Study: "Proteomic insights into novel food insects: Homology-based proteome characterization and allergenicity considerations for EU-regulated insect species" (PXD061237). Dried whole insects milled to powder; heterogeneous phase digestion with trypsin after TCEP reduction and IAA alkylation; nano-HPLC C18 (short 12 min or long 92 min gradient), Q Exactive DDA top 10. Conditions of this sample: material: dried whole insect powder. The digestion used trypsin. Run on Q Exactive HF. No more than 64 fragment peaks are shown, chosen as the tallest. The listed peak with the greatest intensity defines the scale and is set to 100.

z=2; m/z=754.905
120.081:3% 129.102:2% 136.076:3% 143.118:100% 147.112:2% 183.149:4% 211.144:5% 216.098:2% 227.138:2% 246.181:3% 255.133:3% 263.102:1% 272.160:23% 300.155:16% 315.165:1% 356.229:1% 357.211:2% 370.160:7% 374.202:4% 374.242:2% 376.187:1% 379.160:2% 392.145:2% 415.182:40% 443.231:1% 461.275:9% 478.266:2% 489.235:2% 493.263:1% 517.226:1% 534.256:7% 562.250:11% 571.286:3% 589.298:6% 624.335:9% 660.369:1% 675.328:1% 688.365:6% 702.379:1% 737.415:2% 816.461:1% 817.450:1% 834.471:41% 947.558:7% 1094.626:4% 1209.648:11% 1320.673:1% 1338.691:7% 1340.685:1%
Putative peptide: [+57.0215]-IEDFLPIYSQVK (prob. 90%)
Calculated monoisotopic mass: 1507.7922 Da
Intensity explained: 92%
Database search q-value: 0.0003
Measured neutral mass: 1507.795 Da
Explained peaks:
147.112,y1
246.181,y2
374.242,y3
461.275,y4
624.335,y5
737.415,y6
834.471,y7
947.558,y8
1094.626,y9
1209.648,y10
1338.691,y11
300.155,b2
415.182,b3
562.250,b4
675.328,b5
129.102,y1-H2O
356.229,y3-H2O
357.211,y3-NH3
816.461,y7-H2O
817.450,y7-NH3
1320.673,y11-H2O
143.118,a1
272.160,a2
534.256,a4
183.149,int. LP-CO
211.144,int. LP
216.098,int. SQ
263.102,int. DF
315.165,int. SQV
376.187,int. DFL
379.160,int. YSQ
392.145,int. EDF
589.298,int. PIYSQ
688.365,int. PIYSQV
120.081,imm(F)
136.076,imm(Y)